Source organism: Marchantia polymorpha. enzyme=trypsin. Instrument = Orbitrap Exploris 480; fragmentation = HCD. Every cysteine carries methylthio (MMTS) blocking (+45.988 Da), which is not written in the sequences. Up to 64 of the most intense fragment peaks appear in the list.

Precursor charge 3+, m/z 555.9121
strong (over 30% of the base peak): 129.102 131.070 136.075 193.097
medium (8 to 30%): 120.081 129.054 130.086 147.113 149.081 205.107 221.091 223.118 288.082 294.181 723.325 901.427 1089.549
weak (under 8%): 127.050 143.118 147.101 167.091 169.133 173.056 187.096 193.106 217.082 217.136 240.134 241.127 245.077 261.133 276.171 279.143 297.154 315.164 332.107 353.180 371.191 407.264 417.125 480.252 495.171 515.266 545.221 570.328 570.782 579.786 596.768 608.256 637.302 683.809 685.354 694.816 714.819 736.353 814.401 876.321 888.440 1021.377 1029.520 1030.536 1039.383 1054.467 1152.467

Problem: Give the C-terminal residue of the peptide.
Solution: Lysine, K.

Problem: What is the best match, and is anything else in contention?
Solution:
* GYGDDEKSEDYLFK [0.99]

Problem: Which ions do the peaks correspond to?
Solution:
  193.097 a2
  136.075 immonium Y
  129.102 y1-H2O
  147.113 y1
  294.181 y2
  901.427 y7
  120.081 immonium F
  723.325 y12++
  130.086 y1-NH3
  221.091 b2
  288.082 internal GDD
  570.328 y4
  1029.520 y8
  495.171 internal SEDY
  570.782 y9-H2O++
  245.077 internal DE
  685.354 y5
  276.171 y2-H2O
  814.401 y6
  407.264 y3
  417.125 internal GDDE
  332.107 internal SED
  173.056 internal GD
  694.816 y11++
  637.302 y10++
  515.266 y8++
  579.786 y9++
  217.082 internal SE

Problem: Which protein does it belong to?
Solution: Uncharacterized protein (AXG93_1154s1320, A0A176WRB7), residues 2 to 15.

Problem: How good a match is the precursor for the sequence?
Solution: m/z (calc) = 555.9141; error = -3.7 ppm.

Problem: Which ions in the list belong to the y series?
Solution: y1, y2, y3, y4, y5, y6, y7, y8, y9, y10, y11 and y12.